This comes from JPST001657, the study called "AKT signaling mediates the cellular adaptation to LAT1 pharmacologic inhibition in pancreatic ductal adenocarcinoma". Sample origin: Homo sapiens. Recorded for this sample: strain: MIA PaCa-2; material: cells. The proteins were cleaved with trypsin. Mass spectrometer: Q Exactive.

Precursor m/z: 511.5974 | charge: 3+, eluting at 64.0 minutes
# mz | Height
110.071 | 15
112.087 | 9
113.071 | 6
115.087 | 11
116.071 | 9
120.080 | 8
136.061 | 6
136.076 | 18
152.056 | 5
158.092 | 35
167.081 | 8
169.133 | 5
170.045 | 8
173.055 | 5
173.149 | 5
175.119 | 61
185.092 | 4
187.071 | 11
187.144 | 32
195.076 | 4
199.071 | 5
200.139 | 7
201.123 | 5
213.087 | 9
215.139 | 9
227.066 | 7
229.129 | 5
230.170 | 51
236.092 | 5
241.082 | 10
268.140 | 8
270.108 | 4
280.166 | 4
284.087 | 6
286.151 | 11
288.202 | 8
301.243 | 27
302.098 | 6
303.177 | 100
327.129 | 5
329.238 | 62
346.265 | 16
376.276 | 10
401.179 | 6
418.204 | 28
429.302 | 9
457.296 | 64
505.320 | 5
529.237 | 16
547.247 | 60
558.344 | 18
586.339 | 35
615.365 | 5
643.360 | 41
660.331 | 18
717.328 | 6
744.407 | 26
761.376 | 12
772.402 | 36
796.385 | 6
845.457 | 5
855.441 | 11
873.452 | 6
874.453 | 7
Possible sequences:
  [+229.1629]-VQEGETIEDGAR: 99%
PTMs: a TMT 6/10/11-plex tag on the N-terminus
Precursor error: +1.5 ppm
Share of listed intensity explained: 78%
Bond coverage: 10 of 11
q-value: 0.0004
Source protein: Oxidized purine nucleoside triphosphate hydrolase (NUDT1, P36639)
Species: Homo sapiens
Precursor neutral mass: 1531.770 Da
Residues whose order the peaks leave open: G10-A11
Annotated peaks: y1 175.119, y3 303.177, y4 418.204, y5 547.247, y6 660.331, y7 761.376, b1 329.238, b2 457.296, b3 586.339, b4 643.360, b5 772.402, b6 873.452, y1-NH3 158.092, y2-NH3 229.129, y3-NH3 286.151, y4-NH3 401.179, y5-H2O 529.237, b6-H2O 855.441, a1 301.243, a2 429.302, a3 558.344, a4 615.365, a5 744.407, a6 845.457, internal DG 173.055, internal EG 187.071, internal TI-CO 187.144, internal TI 215.139, internal EDG-H2O 284.087, internal EDG 302.098, Imm-R-NH3 112.087, intact tag 230.170